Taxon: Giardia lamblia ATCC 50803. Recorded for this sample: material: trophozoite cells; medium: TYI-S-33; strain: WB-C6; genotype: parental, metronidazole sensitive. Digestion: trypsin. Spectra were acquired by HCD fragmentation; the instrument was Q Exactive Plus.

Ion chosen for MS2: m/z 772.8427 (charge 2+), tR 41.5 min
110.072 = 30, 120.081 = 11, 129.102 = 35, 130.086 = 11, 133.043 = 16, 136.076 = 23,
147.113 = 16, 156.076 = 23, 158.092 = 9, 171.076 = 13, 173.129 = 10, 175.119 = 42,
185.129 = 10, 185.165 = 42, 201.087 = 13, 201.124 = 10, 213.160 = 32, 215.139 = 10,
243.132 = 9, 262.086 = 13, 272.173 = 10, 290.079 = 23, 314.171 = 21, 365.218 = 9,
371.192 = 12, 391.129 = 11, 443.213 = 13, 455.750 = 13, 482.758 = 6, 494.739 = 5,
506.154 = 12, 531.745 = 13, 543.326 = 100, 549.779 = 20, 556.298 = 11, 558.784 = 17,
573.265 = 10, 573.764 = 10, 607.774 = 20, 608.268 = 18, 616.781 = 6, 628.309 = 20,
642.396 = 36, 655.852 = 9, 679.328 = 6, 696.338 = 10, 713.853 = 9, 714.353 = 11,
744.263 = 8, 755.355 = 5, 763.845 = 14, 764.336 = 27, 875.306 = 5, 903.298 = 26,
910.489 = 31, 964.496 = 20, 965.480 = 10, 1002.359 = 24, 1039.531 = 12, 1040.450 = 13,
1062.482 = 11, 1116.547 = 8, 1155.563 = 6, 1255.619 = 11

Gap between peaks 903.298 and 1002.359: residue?
They sit 99.061 apart, and that matches valine (V) (residue mass 99.068).

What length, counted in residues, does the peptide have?
13 residues long.

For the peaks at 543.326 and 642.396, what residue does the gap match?
Gap of 99.070 observed, consistent with residue mass 99.068 for valine (V).

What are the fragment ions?
175.119: y1+, 543.326: y5+, 642.396: y6+, 910.489: y8+, 455.750: y8++, 1039.531: y9+, 1255.619: y11+, 628.309: y11++, 290.079: b2+, 391.129: b3+, 506.154: b4+, 903.298: b7+, 1002.359: b8+, 158.092: y1-NH3+, 133.043: a1+, 262.086: a2+, 875.306: a7+, 763.845: parent-H2O++, 764.336: parent-NH3++, 185.129: AI internal, 110.072: Imm-H

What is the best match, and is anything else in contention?
C(+57.02)ETDEHMVPSAIR (prob. 0.99)

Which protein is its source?
Uncharacterized protein (GL50803_0016648, A8BE31, Giardia intestinalis), residues 82 to 94.

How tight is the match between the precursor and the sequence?
Since the calculated m/z is 772.8452, the error works out to -3.3 ppm.

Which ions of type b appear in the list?
b2, b3, b4, b7 and b8.